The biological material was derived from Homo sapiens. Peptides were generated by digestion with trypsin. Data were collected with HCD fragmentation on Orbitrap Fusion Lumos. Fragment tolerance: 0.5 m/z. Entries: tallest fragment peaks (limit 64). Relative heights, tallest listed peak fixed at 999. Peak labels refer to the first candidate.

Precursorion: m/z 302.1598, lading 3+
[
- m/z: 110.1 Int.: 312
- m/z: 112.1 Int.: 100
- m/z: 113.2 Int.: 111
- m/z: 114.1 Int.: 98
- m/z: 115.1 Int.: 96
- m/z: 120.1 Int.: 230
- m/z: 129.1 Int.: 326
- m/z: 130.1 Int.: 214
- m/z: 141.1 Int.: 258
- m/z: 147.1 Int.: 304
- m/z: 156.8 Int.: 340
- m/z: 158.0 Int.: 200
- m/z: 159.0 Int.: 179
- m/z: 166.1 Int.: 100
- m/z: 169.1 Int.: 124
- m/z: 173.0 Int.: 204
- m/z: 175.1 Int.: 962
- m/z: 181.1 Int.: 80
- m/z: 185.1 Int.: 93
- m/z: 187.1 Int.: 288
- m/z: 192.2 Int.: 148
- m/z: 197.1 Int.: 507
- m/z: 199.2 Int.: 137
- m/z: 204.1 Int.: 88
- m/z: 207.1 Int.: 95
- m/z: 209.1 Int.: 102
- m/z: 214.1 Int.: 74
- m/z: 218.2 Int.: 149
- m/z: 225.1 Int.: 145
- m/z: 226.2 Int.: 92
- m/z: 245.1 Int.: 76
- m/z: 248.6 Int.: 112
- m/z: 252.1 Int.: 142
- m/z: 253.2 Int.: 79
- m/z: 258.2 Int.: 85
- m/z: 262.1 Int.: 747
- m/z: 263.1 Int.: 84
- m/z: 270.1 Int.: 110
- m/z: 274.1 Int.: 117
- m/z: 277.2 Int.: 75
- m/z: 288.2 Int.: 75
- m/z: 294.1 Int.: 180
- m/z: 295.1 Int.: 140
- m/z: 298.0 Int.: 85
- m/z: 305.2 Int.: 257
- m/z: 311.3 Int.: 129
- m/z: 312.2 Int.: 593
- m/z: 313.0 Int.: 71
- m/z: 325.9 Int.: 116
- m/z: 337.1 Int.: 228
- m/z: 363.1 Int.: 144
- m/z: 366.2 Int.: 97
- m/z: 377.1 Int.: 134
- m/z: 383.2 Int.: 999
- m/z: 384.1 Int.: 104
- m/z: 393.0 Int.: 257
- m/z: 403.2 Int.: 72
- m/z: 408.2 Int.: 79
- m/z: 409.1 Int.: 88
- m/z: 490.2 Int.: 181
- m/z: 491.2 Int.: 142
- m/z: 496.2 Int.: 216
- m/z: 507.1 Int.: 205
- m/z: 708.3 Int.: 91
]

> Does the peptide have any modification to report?
No modification to report.

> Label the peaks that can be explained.
110.1 imm. H, 156.8 y2^2 or b3^2, 175.1 y1, 187.1 a2, 197.1 b2-H2O, 248.6 b5^2, 294.1 b3-H2O or y2-H2O, 312.2 y2 or b3, 403.2 y7^2, 409.1 y3, 496.2 b5

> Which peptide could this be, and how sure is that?
VDPSPPHR [good, 85%] or EGTAWRGK [speculative, 5%]
More than one sequence is compatible with the scan.

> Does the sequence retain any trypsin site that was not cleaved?
Missed cleavages: none.

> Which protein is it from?
Speedy protein E1 (SPDYE1, Q8NFV5), residues 90 to 97; it is shared, with other genes numbering 8.